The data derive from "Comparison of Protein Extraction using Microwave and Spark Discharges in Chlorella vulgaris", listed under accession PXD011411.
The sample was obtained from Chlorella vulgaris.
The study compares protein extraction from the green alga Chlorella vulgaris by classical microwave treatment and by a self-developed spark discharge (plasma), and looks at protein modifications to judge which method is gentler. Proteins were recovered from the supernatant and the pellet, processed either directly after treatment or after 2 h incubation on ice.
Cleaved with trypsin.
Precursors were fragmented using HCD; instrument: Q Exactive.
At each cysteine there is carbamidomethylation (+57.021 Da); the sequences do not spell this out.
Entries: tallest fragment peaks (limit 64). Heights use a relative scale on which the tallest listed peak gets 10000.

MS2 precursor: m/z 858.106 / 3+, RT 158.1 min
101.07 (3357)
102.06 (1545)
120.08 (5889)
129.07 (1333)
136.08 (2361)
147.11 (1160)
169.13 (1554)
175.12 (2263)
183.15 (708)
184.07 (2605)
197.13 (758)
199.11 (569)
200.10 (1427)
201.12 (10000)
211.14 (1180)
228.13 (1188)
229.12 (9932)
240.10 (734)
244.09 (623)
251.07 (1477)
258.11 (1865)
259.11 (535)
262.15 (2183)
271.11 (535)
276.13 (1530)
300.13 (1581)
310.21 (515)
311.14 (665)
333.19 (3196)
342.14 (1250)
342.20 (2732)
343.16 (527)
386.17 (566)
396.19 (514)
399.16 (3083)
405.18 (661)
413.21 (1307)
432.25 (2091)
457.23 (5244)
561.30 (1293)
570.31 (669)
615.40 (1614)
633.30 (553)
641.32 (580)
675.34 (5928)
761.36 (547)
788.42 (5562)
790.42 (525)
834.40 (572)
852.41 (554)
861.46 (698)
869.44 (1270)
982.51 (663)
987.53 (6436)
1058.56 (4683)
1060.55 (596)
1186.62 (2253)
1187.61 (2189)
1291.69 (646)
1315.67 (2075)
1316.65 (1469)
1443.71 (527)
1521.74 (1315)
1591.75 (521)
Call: DLLDINGQIFQEQAQALNEVASR [almost certain, 99%]
PTMs: none | Elemental formula: C110H178N32O39 | Matched intensity: 73% | Protein: malate dehydrogenase (NADP(+)) (D9Q98_005791, A0A9D4TMM8)
Matched peaks: 101.07 (immonium Q), 102.06 (immonium E), 120.08 (immonium F), 175.12 (y1+), 200.10 (int. QA), 201.12 (a2+), 228.13 (int. IN), 229.12 (b2+), 240.10 (int. QE-H2O), 244.09 (int. NE), 258.11 (int. QE), 262.15 (y2+), 276.13 (int. FQ), 300.13 (int. NGQ), 333.19 (y3+), 342.20 (b3+), 343.16 (int. DIN), 386.17 (int. QEQ), 405.18 (int. FQE), 413.21 (int. INGQ), 432.25 (y4+), 457.23 (b4+), 561.30 (y5+), 570.31 (b5+), 675.34 (y6+), 788.42 (y7+), 869.44 (b8+), 982.51 (b9+), 987.53 (y9+), 1058.56 (y10+), 1186.62 (y11+), 1315.67 (y12+), 1443.71 (y13+)